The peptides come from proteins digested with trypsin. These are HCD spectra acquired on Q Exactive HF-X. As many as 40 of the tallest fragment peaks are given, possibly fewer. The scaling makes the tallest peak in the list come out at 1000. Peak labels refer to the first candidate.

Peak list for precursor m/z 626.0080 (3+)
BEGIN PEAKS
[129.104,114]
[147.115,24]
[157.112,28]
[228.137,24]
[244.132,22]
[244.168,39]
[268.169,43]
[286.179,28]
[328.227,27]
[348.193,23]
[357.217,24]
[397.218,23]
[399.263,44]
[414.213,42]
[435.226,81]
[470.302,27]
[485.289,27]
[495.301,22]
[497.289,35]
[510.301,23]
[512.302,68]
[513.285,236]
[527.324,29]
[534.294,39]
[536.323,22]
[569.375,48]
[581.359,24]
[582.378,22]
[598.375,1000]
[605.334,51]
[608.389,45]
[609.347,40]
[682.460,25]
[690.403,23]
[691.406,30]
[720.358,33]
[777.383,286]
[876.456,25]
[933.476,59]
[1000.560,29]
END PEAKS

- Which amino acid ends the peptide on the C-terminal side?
  It is lysine (K).

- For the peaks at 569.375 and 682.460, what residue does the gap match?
  Subtraction gives 113.085, which matches the residue mass of leucine or isoleucine (L/I) (113.084).

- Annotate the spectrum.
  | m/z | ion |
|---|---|
| 129.104 | y1-H2O |
| 147.115 | y1 |
| 348.193 | y3 |
| 357.217 | b3 |
| 435.226 | y4 |
| 470.302 | b4 |
| 534.294 | y5 |
| 569.375 | b5 |
| 605.334 | y6 |
| 682.460 | b6 |
| 720.358 | y7 |
| 777.383 | y8 |
| 876.456 | y9 |
| 933.476 | y10 |
| 1000.560 | b9 |

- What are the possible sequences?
  IDKIVLNM[Oxidation]GVGDAVSNSK
Est. probability: 0.99
Could also be: none found

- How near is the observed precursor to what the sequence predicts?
  The deviation from the calculated m/z of 625.9997 is +13.3 ppm.

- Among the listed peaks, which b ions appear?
  b3, b4, b5, b6 and b9.